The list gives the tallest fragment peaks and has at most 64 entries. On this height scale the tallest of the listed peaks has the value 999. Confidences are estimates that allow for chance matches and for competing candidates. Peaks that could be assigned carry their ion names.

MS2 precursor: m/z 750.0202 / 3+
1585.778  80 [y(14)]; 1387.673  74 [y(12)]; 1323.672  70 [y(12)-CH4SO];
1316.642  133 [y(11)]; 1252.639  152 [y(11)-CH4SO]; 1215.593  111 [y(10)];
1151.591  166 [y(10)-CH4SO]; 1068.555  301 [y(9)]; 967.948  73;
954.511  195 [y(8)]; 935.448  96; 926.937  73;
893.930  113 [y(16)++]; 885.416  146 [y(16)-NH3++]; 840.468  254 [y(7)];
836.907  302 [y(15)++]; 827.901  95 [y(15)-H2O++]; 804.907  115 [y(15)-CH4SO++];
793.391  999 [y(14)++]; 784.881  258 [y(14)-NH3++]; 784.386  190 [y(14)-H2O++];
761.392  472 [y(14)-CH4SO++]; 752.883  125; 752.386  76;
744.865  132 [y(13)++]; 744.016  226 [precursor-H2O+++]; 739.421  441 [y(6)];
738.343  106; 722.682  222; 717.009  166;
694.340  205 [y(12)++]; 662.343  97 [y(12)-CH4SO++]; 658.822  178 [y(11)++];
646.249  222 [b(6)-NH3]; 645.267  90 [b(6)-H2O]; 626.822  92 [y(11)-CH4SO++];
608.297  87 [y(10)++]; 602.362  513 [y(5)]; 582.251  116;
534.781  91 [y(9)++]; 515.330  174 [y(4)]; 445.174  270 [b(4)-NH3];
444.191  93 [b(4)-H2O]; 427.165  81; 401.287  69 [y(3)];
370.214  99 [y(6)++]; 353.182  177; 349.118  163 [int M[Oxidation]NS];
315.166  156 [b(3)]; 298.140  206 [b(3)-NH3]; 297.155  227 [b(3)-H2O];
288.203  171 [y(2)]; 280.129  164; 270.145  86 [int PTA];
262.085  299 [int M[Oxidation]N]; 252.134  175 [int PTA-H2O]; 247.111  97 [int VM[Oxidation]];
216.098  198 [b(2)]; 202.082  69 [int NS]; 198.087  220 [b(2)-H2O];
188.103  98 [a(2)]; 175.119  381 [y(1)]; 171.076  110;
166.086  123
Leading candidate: QSVM[Oxidation]NSPTATM[Oxidation]NNTHSNILR (prob. 0.99)
PTMs: oxidation on M4 and oxidation on M11 | Calculated monoisotopic mass: 2247.0372 Da | Error: +0.7 ppm | Matched intensity: 85% | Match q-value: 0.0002 | Protein's organism: Mus musculus | Neutral mass: 2247.039 Da

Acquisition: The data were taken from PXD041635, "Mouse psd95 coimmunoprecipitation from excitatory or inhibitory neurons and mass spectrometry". Sample organism: Mus musculus. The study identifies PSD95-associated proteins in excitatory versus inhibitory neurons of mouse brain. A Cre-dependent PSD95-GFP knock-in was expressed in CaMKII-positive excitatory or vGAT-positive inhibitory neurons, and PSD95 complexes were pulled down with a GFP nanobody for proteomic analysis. Proteolytic enzyme: trypsin. Spectra were acquired by HCD fragmentation; the instrument was LTQ.